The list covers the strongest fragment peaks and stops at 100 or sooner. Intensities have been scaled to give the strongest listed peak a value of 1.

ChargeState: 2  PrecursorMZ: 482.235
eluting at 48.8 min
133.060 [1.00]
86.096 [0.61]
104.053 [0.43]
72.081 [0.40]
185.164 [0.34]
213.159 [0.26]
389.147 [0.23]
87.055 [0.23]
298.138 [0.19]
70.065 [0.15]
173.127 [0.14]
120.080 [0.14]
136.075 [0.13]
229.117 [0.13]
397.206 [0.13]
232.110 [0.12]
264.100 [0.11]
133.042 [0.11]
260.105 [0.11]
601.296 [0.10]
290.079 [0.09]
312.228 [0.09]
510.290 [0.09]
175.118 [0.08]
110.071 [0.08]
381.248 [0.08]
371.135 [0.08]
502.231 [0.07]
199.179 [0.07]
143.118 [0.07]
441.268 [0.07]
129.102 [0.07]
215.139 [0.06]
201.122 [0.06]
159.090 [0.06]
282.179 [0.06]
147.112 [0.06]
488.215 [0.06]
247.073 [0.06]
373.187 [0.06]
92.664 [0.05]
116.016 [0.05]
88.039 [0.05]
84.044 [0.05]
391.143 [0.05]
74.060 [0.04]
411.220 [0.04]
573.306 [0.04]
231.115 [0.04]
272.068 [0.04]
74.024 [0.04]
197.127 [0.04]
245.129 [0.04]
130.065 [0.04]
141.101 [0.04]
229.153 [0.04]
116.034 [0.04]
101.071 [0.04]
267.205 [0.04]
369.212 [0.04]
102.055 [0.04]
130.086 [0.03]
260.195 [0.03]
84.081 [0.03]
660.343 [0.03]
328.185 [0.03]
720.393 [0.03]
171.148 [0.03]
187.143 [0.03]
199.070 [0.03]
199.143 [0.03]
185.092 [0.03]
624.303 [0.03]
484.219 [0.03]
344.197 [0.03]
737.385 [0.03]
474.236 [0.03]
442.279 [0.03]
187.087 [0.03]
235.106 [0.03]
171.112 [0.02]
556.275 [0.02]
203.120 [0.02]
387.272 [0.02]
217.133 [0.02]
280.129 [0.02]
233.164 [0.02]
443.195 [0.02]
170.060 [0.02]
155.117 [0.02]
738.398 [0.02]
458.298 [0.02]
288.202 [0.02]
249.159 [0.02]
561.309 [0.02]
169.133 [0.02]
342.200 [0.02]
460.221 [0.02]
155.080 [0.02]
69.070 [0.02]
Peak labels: 133.060 is y1 +N, 264.100 is y2 +M, 213.159 is b2 +LV, 312.228 is b3 +V, 441.268 is b4 +E, 601.296 is b5 +C[+57.0215], 116.034 is y1-17, 247.073 is y2-17, 185.164 is a2, 573.306 is a5, 171.148 is int VV-28, 199.143 is int VV, 201.122 is int VE-28, 203.120 is int VM-28, 229.117 is int VE, 231.115 is int VM, 232.110 is int C[+57.0215]V-28, 260.105 is int C[+57.0215]V, 272.068 is int EC[+57.0215]-18, 290.079 is int EC[+57.0215], 328.185 is int VVE, 371.135 is int VEC[+57.0215]-18, 389.147 is int VEC[+57.0215], 391.143 is int C[+57.0215]VM, 488.215 is int VVEC[+57.0215], 72.081 is Imm-V, 84.044 is Imm-E-18, 86.096 is Imm-L/I, 87.055 is Imm-N, 102.055 is Imm-E, 104.053 is Imm-M, 133.042 is Imm-C(cam)
Proposed peptide: LVVEC[+57.0215]VMN (almost certain, 98%)
Mods: carbamidomethylation on C5
Formula: C40H70N10O13S2
Explained intensity: 61%
Protein match: Fatty acid-binding protein 5 (FABP5, Q01469)
Protein positions: 116-123
Species: Homo sapiens
Residues the ladder does not order: L1-V2

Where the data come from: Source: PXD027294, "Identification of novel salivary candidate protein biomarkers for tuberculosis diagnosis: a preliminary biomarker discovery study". The material is from Homo sapiens. The sample: material: saliva. The sample was digested using trypsin. The instrument was Q Exactive, and the fragmentation method was HCD.